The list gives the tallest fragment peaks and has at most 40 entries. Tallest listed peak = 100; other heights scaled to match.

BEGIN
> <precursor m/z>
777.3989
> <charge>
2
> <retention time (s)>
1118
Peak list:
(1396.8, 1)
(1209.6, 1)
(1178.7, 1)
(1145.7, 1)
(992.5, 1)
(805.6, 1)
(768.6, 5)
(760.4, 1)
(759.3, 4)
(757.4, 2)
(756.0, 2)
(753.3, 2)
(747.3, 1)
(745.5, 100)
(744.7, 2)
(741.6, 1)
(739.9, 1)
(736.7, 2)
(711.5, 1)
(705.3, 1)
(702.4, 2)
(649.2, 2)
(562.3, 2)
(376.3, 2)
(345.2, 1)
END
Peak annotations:
- 376.3: y1
- 562.3: y3
- 345.2: b1
- 992.5: b7
- 768.6: parent-18^2
Interpretation: [+229.1629]-DAGM[+15.9949]ENESVK[+229.1629] [90%]
Formula: C58[13C]8H110N14[15N]2O24S | Monoisotopic mass: 1552.7809 Da | Mass error: +1.5 ppm | Explained intensity: 8% | Cleavages seen: 3 of 9 | Protein's organism: Homo sapiens | Order taken from the database: A2-E7, S8-V9

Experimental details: Species: Homo sapiens. Protease for the digest: trypsin. Spectra from Orbitrap Fusion Lumos, fragmentation method CID. Fragment masses are of low resolution, good to about 0.5 m/z.